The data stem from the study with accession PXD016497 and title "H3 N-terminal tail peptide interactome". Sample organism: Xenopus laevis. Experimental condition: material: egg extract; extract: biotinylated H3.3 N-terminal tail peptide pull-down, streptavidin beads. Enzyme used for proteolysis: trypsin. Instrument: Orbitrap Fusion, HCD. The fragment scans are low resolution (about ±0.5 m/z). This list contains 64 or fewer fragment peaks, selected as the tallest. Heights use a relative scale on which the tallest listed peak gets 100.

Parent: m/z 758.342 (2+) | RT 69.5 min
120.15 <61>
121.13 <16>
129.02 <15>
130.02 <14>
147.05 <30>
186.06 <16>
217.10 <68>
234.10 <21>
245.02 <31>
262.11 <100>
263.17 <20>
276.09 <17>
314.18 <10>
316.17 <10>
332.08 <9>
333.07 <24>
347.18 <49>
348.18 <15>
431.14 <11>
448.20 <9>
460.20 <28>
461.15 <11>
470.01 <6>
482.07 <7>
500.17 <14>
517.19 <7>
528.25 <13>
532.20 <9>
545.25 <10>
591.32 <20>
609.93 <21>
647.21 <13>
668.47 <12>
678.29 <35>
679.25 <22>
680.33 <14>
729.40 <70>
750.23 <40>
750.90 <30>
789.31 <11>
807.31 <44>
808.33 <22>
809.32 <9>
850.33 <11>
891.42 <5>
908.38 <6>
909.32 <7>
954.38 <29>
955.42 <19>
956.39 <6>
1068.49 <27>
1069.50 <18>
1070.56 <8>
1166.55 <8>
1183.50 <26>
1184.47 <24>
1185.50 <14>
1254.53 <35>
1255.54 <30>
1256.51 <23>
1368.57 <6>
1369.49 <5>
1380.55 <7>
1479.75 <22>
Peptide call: FNADNFESMLAEK
ID confidence: 99%
Modified residues: none
Calculated monoisotopic mass: 1514.6711 Da
Matched intensity: 57%
Cleavages seen: 12 of 12
Source protein: Rpl10-prov protein (rpl10.S, Q7ZXK4)
Organism: Xenopus laevis
Neutral mass: 1514.669 Da
Residues whose order the peaks leave open: none
Annotated peaks: 147.05 [y1+]; 276.09 [y2+]; 347.18 [y3+]; 460.20 [y4+]; 591.32 [y5+]; 678.29 [y6+]; 807.31 [y7+]; 954.38 [y8+]; 1068.49 [y9+]; 1183.50 [y10+]; 1254.53 [y11+]; 1368.57 [y12+]; 262.11 [b2+]; 333.07 [b3+]; 448.20 [b4+]; 1369.49 [b12+]; 129.02 [y1-H2O+]; 789.31 [y7-H2O+]; 1166.55 [y10-NH3+]; 245.02 [b2-NH3+]; 316.17 [b3-NH3+]; 431.14 [b4-NH3+]; 545.25 [b5-NH3+]; 908.38 [b8-NH3+]; 234.10 [a2+]; 750.23 [parent-NH3++]; 461.15 [y4+ iso1]; 808.33 [y7+ iso1]; 955.42 [y8+ iso1]; 1069.50 [y9+ iso1]; 1184.47 [y10+ iso1]; 1255.54 [y11+ iso1]